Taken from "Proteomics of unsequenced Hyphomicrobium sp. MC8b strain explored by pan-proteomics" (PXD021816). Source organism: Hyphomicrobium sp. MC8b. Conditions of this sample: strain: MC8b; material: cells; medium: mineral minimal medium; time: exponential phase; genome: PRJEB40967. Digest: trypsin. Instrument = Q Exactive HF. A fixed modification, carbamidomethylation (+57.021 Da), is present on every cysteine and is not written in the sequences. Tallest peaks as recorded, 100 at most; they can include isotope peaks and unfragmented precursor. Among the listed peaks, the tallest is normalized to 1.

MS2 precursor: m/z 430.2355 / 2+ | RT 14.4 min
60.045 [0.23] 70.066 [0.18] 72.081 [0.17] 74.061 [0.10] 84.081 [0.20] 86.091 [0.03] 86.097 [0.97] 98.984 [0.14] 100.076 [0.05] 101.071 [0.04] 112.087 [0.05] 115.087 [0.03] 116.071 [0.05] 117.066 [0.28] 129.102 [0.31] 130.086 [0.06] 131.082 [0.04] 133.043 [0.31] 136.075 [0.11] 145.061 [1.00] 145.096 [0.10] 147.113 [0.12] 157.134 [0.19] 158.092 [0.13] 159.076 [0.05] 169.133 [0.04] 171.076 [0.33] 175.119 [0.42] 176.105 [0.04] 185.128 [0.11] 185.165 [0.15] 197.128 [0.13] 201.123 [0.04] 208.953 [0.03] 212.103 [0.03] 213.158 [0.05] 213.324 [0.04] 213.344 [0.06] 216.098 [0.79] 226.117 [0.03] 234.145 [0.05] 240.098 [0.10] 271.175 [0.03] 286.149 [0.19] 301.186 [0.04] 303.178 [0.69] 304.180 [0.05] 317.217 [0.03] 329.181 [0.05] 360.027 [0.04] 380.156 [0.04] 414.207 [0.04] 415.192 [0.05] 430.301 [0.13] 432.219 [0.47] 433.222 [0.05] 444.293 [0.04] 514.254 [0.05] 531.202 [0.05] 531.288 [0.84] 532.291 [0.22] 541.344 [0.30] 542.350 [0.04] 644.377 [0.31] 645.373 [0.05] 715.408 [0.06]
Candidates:
* SGALVEQR [99%]
Mods: none
Calculated monoisotopic mass: 858.4559 Da
Share of listed intensity explained: 68%
Cleavages seen: 6 of 7
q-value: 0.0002
Neutral mass: 858.456 Da
Residues the ladder does not order: S1-G2
Marked peaks: 145.061 [b2], 86.097 [immonium L/I], 531.288 [y4], 216.098 [b3], 303.178 [y2], 432.219 [y3], 175.119 [y1], 644.377 [y5], 117.066 [a2], 60.045 [a1], 532.291 [y4 13C], 157.134 [internal-AL-CO], 286.149 [y2-NH3], 72.081 [immonium V], 185.165 [internal-LV-CO], 158.092 [y1-NH3], 185.128 [internal-AL], 715.408 [y6], 329.181 [b4], 304.180 [y2 13C], 415.192 [y3-NH3], 433.222 [y3 13C], 112.087 [immonium R-NH3], 213.158 [internal-LV], 101.071 [immonium Q], 301.186 [a4], 414.207 [y3-H2O]